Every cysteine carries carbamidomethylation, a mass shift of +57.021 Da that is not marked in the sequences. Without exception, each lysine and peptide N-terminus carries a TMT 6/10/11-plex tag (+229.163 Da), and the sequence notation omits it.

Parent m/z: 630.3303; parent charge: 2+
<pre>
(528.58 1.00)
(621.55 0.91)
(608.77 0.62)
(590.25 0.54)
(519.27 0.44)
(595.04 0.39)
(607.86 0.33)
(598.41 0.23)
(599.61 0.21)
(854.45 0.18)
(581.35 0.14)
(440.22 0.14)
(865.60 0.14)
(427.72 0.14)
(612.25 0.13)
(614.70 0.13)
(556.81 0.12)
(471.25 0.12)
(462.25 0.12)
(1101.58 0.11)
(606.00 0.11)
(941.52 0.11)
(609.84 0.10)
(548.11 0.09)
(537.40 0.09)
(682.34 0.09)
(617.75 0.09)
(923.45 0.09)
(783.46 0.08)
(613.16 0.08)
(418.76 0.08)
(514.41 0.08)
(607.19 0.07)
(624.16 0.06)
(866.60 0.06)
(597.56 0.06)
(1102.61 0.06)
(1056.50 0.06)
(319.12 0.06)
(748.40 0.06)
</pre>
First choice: TLHTTASNW [99%]
Mods: only the fixed ones
Precursor error: -3.8 ppm
Matched intensity: 38%
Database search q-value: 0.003
Source protein: Cytoplasmic dynein 1 heavy chain 1 (Dync1h1, P38650)
Organism: Rattus norvegicus
Precursor neutral mass: 1258.646 Da
Peptide ends: one end was not made by the enzyme
Assigned peaks: 319.12 = y2; 581.35 = b3; 682.34 = b4; 783.46 = b5; 854.45 = b6; 427.72 = b6^2; 941.52 = b7; 471.25 = b7^2; 528.58 = b8^2; 923.45 = b7-H2O; 621.55 = prec-H2O^2

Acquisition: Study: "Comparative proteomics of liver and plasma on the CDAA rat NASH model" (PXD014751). The sample material stems from Rattus norvegicus. Proteins were digested with trypsin. The spectra come from Orbitrap Fusion Lumos, and fragmentation was by CID. Fragment masses are of low resolution, good to about 0.5 m/z.